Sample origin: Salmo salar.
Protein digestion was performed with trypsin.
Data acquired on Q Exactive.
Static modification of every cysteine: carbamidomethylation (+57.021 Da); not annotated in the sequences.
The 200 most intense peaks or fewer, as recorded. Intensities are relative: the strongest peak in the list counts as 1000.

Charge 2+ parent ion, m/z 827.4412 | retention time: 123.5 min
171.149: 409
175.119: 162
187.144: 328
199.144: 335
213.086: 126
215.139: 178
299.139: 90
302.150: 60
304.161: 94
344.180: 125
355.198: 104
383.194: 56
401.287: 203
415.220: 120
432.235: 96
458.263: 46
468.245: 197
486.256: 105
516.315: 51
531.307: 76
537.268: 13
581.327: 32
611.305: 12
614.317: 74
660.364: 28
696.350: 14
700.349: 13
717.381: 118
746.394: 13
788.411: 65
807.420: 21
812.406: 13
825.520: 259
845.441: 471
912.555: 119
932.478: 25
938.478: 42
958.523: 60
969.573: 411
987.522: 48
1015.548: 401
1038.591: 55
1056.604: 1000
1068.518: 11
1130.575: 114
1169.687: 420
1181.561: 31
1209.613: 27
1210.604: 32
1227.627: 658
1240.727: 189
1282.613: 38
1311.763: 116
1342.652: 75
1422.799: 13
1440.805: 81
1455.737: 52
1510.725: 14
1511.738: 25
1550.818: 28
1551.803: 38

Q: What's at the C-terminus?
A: It is arginine (R).

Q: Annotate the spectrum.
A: a2+ = 171.15; y1+ = 175.12; b2+ = 199.14; internal PN[+0.9840]GI = 383.19; y3+ = 432.24; y4+ = 531.31; y11++ = 614.32; b7+ = 696.35; y5+ = 717.38; y7+ = 845.44; y8+ = 958.52; y9+ = 1015.55; y10+ = 1130.58; y11-NH3+ = 1210.60; y11+ = 1227.63; y12+ = 1342.65; y13+ = 1455.74

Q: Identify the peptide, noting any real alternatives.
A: VVLDPN[+0.9840]GIGAWVAWR - 0.99